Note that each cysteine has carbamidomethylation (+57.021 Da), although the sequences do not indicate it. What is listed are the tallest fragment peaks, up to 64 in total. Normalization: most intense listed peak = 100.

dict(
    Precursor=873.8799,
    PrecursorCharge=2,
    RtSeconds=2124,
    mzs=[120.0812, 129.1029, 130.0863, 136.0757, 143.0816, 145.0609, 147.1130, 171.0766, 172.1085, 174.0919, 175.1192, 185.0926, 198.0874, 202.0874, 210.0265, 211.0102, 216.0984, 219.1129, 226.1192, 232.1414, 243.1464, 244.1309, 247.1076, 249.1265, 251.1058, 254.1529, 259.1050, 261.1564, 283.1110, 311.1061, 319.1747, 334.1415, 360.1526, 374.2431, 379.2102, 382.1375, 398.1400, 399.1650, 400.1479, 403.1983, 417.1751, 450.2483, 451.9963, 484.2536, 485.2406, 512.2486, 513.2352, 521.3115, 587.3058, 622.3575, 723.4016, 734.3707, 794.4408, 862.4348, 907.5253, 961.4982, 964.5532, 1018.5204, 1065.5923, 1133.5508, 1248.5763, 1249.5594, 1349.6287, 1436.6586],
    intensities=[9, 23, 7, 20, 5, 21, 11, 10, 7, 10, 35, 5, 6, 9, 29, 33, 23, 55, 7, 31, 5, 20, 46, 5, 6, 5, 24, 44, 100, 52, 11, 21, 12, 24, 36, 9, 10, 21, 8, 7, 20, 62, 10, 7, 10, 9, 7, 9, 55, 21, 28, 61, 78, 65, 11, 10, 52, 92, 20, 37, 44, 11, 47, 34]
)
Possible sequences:
- M(ox)YSTDDGVQFHAFGR - 99%
PTMs: oxidation on M1
Formula: C76H107N21O25S
Calculated monoisotopic mass: 1745.7468 Da
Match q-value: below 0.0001
Organism: Homo sapiens
Identified fragments: {"y1 +R": 175.1192, "y2 +G": 232.1414, "y3 +F": 379.2102, "y4 +A": 450.2483, "y5 +H": 587.3058, "y6 +F": 734.3707, "y7 +Q": 862.4348, "y8 +V": 961.4982, "y9 +G": 1018.5204, "y10 +D": 1133.5508, "y11 +D": 1248.5763, "y12 +T": 1349.6287, "y13 +S": 1436.6586, "b2 +M(ox)Y": 311.1061, "b3 +S": 398.1400, "b2-64": 247.1076, "b3-64": 334.1415, "a2": 283.1110, "internal-AF": 219.1129, "F immonium": 120.0812, "Y immonium": 136.0757}

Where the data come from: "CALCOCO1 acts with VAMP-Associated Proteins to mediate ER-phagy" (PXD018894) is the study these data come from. Sample organism: Homo sapiens. Experimental condition: strain: Flp-In T-REx HEK293; material: cell lysate; genotype: stable expression of EGFP-CALCOCO1; treatment: bait: EGFP-CALCOCO1; extract: GFP immunoprecipitate. The enzyme used for digestion was trypsin. Precursors were fragmented using HCD; instrument: Q Exactive.